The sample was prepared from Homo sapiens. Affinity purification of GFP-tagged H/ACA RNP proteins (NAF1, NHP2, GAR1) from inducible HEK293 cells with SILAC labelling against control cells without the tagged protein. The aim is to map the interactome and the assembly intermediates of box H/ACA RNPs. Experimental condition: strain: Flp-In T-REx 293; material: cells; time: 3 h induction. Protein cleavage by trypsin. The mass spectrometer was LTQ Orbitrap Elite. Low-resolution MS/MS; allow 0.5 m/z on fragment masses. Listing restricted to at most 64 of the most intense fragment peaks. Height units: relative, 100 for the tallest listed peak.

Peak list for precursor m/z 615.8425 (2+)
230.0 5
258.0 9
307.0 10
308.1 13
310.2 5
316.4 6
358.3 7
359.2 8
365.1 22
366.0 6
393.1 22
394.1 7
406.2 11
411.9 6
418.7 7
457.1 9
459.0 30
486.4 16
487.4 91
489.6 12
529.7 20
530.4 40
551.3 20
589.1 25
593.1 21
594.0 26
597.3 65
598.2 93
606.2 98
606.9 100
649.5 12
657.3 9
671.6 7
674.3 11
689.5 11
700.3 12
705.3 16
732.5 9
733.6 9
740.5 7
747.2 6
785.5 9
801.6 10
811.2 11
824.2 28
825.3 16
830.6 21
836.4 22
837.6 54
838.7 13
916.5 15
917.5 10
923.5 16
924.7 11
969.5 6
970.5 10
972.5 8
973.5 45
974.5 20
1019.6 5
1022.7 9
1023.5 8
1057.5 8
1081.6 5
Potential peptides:
- AWGPGLEGGVVGK[+4.0251], probability 0.98
Mods: a SILAC label on K13
Chemical formula: C56H83[2H]4N15O16
Calculated mass: 1229.6706 Da
Explained intensity: 29%
Taxon: Homo sapiens
Observed mass: 1229.670 Da
Assigned peaks:
606.9	prec-18^2+
487.4	y(11)^2+
973.5	y(11)
459.0	y(10)^2+
974.5	y(11) isotope
916.5	y(10)
649.5	y(7)
406.2	y(4)
307.0	y(3)
917.5	y(10) isotope
258.0	b(2)
740.5	a(8)
411.9	b(4)
316.4	y(7)-18^2+
230.0	a(2)